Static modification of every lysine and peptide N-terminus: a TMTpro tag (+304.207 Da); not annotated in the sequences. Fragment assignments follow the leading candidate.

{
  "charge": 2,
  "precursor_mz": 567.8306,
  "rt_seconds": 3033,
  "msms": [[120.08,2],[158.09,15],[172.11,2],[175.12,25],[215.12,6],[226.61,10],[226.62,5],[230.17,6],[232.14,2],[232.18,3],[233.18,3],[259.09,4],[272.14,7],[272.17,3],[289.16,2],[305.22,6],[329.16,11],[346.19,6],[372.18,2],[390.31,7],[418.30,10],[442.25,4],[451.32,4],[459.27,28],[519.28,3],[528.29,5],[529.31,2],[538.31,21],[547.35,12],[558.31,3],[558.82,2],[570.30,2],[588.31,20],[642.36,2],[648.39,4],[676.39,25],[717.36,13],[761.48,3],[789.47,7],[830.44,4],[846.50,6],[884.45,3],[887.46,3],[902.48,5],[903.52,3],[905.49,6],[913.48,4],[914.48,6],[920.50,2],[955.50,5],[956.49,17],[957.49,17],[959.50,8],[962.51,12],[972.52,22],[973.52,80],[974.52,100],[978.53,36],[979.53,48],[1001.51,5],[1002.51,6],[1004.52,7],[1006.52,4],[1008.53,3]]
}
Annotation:
158.09,y_1-NH3
175.12,y_1
215.12,y_2-NH3
232.14,y_2
272.14,y_3-NH3
289.16,y_3
305.22,whole tag
329.16,y_4-NH3
346.19,y_4
372.18,internal-EEL
390.31,a_1
418.30,b_1
442.25,y_5-NH3
459.27,y_5
547.35,b_2
558.82,parent-H2O²⁺
570.30,y_6-H2O
588.31,y_6
648.39,a_3
676.39,b_3
717.36,y_7
761.48,a_4
789.47,b_4
846.50,b_5
903.52,b_6
Plausible peptides:
1. IEELGGGR | 0.99
Modified residues: only the fixed ones
Calculated mass: 1133.6365 Da
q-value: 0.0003
Protein: Protein phosphatase Slingshot homolog 2 (Ssh2, Q5SW75)
Protein positions: 676-683
Protein's organism: Mus musculus
Residues whose order the peaks leave open: none

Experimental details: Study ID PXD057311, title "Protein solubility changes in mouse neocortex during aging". The origin of the sample is Mus musculus. Conditions of this sample: run type: fraction series; material: neocortex; fraction: basic pH fraction 54. Proteolysis was carried out with trypsin. Acquired on Orbitrap Exploris 480 with HCD.